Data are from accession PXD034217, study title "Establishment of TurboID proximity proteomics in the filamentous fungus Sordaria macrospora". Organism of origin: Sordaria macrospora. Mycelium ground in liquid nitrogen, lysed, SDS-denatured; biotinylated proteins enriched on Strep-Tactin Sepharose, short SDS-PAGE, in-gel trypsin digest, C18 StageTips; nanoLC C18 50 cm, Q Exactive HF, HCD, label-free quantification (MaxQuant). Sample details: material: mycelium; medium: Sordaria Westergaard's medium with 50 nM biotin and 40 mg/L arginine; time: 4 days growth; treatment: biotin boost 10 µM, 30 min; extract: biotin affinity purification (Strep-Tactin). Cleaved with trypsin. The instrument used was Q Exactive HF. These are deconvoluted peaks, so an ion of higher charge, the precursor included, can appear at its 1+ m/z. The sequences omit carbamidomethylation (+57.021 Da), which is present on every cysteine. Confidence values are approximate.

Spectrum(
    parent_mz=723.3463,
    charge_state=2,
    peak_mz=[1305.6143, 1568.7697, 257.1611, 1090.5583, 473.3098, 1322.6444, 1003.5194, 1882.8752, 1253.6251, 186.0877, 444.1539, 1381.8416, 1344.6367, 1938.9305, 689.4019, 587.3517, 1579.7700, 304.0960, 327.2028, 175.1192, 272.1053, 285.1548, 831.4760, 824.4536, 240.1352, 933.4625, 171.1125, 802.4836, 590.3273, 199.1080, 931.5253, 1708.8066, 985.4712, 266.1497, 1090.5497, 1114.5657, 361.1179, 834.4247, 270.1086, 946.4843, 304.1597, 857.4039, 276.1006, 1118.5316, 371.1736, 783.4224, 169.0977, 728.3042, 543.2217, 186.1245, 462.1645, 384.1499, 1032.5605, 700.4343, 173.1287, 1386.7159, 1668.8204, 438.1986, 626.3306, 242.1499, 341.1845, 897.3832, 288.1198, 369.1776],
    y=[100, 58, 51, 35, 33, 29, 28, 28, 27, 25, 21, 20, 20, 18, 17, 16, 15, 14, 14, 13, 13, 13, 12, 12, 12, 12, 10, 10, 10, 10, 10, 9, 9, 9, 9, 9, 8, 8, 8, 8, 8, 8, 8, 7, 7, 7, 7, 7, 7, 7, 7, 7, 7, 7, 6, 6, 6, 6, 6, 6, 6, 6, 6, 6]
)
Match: TPEDGYASYLTTK 0.90
Formula: C64H96N14O24
Precursor error: +4.0 ppm
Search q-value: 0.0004
Protein: Amidase domain-containing protein (SMACR_00040, A0A8S8ZLD5)
Protein positions: 303-315
Order taken from the database: A7-K13
Peaks accounted for: 1003.5194 -> y9; 1344.6367 -> y12; 171.1125 -> a2; 199.1080 -> b2; 946.4843 -> y8; 1118.5316 -> y10; 783.4224 -> y7